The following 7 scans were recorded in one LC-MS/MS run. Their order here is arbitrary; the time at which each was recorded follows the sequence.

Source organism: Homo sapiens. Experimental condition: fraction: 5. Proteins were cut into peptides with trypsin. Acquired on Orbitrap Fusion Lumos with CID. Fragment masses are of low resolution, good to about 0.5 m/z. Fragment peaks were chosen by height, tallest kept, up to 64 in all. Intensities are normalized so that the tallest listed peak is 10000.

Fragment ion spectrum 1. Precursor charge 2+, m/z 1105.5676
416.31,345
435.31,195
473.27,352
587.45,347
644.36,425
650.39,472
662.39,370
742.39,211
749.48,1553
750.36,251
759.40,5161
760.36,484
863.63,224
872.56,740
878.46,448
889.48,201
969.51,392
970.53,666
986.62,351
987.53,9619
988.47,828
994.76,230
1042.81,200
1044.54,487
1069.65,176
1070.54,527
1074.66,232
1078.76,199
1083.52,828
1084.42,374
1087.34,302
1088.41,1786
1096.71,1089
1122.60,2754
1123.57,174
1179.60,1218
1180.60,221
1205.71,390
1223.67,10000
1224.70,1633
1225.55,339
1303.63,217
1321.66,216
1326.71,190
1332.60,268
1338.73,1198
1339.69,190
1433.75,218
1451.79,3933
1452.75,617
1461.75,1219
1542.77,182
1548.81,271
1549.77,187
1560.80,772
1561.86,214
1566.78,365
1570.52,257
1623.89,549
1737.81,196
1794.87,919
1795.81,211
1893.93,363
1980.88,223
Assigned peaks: 435.31 y3 +FLR; 650.39 y5 +SQ; 749.48 y6 +V; 878.46 y7 +E; 1122.60 y9 +PF; 1223.67 y10 +T; 1338.73 y11 +D; 1451.79 y12 +I; 1566.78 y13 +D; 1623.89 y14 +G; 1794.87 y16 +GN; 1893.93 y17 +V; 416.31 b2 +(tmt)-SV; 473.27 b3 +G; 587.45 b4 +N; 644.36 b5 +G; 759.40 b6 +D; 872.56 b7 +I; 987.53 b8 +D; 1088.41 b9 +T; 1332.60 b11 +PF; 1461.75 b12 +E; 1560.80 b13 +V; 1205.71 y10-H2O; 1321.66 y11-NH3; 1548.81 y13-H2O; 742.39 b6-NH3; 969.51 b8-H2O; 970.53 b8-NH3; 1070.54 b9-H2O; 1542.77 b13-H2O; 1096.71 precursor-H2O^2+; 750.36 y6 isotope; 760.36 b6 isotope; 988.47 b8 isotope; 1123.57 y9 isotope; 1224.70 y10 isotope; 1339.69 y11 isotope; 1452.75 y12 isotope; 1561.86 b13 isotope; 1795.81 y16 isotope
Leading candidate: (tmt)-SVGNGDIDTPFEVSQFLR
Estimated confidence: confident
RT: 124.1 min

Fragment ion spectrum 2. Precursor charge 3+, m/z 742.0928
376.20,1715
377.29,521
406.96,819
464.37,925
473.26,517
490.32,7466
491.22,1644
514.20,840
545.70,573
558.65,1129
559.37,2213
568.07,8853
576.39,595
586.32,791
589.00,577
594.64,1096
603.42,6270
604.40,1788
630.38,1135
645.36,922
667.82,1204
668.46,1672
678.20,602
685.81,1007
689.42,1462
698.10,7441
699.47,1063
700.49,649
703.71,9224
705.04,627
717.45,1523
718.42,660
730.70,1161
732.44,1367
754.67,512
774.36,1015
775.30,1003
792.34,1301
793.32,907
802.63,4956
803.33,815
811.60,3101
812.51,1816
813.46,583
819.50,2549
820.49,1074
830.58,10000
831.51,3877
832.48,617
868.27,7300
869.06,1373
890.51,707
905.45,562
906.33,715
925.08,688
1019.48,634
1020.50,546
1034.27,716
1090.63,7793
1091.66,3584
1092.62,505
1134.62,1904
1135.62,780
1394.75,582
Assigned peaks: 376.20 y1 +K(tmt); 490.32 y2 +N; 603.42 y3 +I; 732.44 y4 +E; 819.50 y5 +S; 890.51 y6 +A; 1134.62 y8 +PF; 568.07 y8^2+; 1394.75 y10 +PY; 698.10 y10^2+; 754.67 y11^2+ +L; 630.38 b4; 717.45 b5 +S; 830.58 b6 +L; 464.37 b7^2+ +P; 1090.63 b8 +Y; 594.64 b9^2+ +P; 667.82 b10^2+ +F; 703.71 b11^2+ +A; 811.60 b13^2+ +SE; 868.27 b14^2+ +I; 925.08 b15^2+ +N; 473.26 y2-NH3; 1019.48 y7-H2O; 699.47 b5-H2O; 802.63 b13-H2O^2+; 377.29 y1 isotope; 491.22 y2 isotope; 604.40 y3 isotope; 718.42 b5 isotope; 820.49 y5 isotope; 831.51 b6 isotope; 1091.66 b8 isotope; 1135.62 y8 isotope
Leading candidate: (tmt)-TSVLSLPYPFASEINK(tmt)
Estimated confidence: confident
RT: 132.7 min

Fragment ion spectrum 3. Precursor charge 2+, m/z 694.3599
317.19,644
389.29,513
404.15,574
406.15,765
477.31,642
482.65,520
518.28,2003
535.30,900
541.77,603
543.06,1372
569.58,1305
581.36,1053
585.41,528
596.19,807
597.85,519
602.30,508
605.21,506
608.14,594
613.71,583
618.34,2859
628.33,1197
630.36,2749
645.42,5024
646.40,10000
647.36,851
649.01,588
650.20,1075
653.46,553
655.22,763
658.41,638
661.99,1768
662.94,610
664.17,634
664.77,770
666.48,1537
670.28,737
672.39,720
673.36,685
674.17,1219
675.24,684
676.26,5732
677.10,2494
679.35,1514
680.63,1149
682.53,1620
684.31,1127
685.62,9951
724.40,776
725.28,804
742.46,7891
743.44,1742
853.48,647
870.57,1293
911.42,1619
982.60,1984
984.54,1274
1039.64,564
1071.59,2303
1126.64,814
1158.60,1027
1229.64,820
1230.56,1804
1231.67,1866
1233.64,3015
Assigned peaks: 406.15 y4; 477.31 y5 +A; 645.42 y7 +PA; 742.46 y8 +P; 870.57 y9 +Q; 984.54 y10 +N; 1071.59 y11 +S; 317.19 b1 +(tmt)-S; 404.15 b2 +S; 518.28 b3 +N; 646.40 b4 +Q; 743.44 b5 +P; 911.42 b7 +PA; 982.60 b8 +A; 1039.64 b9 +G; 1126.64 b10 +S; 389.29 y4-NH3; 724.40 y8-H2O; 853.48 y9-NH3; 618.34 a4; 628.33 b4-H2O or y7-NH3; 685.62 precursor-H2O^2+; 647.36 b4 isotope
Leading candidate: (tmt)-SSNQPPAAGSSR
Estimated confidence: confident
RT: 10.8 min

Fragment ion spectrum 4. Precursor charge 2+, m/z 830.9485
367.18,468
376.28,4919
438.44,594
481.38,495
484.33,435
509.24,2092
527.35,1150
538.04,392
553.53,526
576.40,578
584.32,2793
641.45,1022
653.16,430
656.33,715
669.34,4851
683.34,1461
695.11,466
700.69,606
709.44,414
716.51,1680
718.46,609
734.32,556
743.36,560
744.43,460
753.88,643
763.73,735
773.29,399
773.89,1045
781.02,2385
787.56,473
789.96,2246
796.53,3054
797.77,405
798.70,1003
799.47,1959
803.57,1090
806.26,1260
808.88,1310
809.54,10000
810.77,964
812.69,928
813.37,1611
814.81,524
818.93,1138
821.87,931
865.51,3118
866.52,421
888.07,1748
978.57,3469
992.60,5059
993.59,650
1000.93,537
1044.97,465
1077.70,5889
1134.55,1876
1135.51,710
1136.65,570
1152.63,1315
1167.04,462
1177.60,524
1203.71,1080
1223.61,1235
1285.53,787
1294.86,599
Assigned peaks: 376.28 y1 +K(tmt); 527.35 y2 +C(triox); 584.32 y3 +G; 683.34 y4 +V; 796.53 y5 +L; 992.60 y7 +PV; 1152.63 y8 +C(cam); 1223.61 y9 +A; 367.18 b1 +(tmt)-H; 438.44 b2 +A; 669.34 b4 +AC(cam); 865.51 b6 +PV; 978.57 b7 +L; 1077.70 b8 +V; 1285.53 b10 +GC(triox); 481.38 a3; 641.45 a4; 509.24 b3 or y2-H2O; 1134.55 b9 or y8-H2O; 821.87 precursor-H2O^2+; 866.52 b6 isotope; 993.59 y7 isotope
Leading candidate: (tmt)-HAAC(cam)PVLVGC(triox)K(tmt)
Estimated confidence: fairly confident
RT: 55.0 min

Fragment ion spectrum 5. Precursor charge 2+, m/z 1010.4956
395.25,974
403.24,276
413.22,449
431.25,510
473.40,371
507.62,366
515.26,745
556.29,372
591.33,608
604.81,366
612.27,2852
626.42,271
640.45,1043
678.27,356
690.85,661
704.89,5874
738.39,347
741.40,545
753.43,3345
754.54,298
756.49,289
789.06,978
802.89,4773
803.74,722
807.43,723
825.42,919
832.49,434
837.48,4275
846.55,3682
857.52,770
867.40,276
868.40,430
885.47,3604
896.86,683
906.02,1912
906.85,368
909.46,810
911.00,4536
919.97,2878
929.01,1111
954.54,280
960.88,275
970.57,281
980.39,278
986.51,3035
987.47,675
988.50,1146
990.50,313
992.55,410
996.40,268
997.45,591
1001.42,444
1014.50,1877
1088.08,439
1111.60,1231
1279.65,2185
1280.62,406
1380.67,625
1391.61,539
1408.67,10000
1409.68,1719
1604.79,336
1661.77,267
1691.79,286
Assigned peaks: 612.27 y5; 741.40 y6 +E; 909.46 y8 +PA; 1408.67 y13; 1661.77 y15 +RP; 756.49 b5; 885.47 b6 +E; 1014.50 b7 +E; 1111.60 b8 +P; 556.29 b8^2+; 1279.65 b10 +PA; 640.45 b10^2+; 704.89 b11^2+ +E; 753.43 b12^2+ +P; 1604.79 b13 +V; 802.89 b13^2+; 1691.79 b14 +S; 846.55 b14^2+; 919.97 b15^2+ +F; 988.50 y9-H2O; 738.39 b5-H2O; 867.40 b6-H2O; 868.40 b6-NH3; 996.40 b7-H2O; 997.45 b7-NH3; 911.00 b15-H2O^2+; 857.52 a6; 986.51 a7; 1380.67 a11; 1280.62 b10 isotope; 1409.68 y13 isotope
Leading candidate: (tmt)-ERPGSEEPPAEPVSFY
Estimated confidence: confident
RT: 72.4 min

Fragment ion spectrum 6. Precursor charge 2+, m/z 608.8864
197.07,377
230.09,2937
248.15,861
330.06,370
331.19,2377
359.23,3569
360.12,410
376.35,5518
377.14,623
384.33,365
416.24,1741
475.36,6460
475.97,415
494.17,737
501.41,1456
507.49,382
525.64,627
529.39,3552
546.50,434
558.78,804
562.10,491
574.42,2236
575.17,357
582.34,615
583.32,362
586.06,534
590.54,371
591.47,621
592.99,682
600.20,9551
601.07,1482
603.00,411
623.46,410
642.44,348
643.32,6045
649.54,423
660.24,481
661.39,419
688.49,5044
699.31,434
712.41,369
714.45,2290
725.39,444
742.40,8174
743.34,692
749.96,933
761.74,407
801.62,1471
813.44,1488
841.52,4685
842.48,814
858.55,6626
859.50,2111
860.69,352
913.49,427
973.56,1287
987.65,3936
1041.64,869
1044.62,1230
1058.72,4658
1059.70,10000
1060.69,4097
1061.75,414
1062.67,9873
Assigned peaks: 376.35 y1 +K(tmt); 475.36 y2 +V; 574.42 y3 +V; 688.49 y4 +N; 801.62 y5 +L; 858.55 y6 +G; 359.23 b1 +(tmt)-E; 416.24 b2 +G; 529.39 b3 +L; 643.32 b4 +N; 742.40 b5 +V; 841.52 b6 +V; 725.39 b5-NH3; 331.19 a1; 501.41 a3; 714.45 a5; 600.20 precursor-H2O^2+; 360.12 b1 isotope; 743.34 b5 isotope; 842.48 b6 isotope; 859.50 y6 isotope
Leading candidate: (tmt)-EGLNVVK(tmt)
Estimated confidence: confident
RT: 55.9 min

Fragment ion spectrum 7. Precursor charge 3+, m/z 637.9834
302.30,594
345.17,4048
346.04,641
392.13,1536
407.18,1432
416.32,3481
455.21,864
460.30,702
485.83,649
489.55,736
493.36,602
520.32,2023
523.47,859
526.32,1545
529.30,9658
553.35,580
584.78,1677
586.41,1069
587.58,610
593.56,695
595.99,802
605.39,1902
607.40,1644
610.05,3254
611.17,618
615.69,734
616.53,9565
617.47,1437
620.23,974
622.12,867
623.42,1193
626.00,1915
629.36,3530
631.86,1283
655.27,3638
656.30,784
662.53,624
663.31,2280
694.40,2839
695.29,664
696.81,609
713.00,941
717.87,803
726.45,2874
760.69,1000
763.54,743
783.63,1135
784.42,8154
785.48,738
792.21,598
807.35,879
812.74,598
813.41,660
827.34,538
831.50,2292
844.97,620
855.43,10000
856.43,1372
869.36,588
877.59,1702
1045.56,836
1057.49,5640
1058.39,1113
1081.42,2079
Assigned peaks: 345.17 y3 +GLR; 460.30 y4 +D; 607.40 y5 +F; 694.40 y6 +S; 831.50 y7 +H; 416.32 y7^2+; 1057.49 y9 +PE; 529.30 y9^2+; 629.36 y11^2+ +AE; 455.21 b3 +(tmt)-GPA; 526.32 b4 +A; 655.27 b5 +E; 726.45 b6 +A; 855.43 b7 +E; 1081.42 b9 +PE; 610.05 b10^2+ +H; 784.42 b13^2+ +SFD; 869.36 b15^2+ +GL; 717.87 b12-H2O^2+; 656.30 b5 isotope; 695.29 y6 isotope; 856.43 b7 isotope; 1058.39 y9 isotope
Leading candidate: (tmt)-GPAAEAEPEHSFDGLR
Estimated confidence: confident
RT: 51.6 min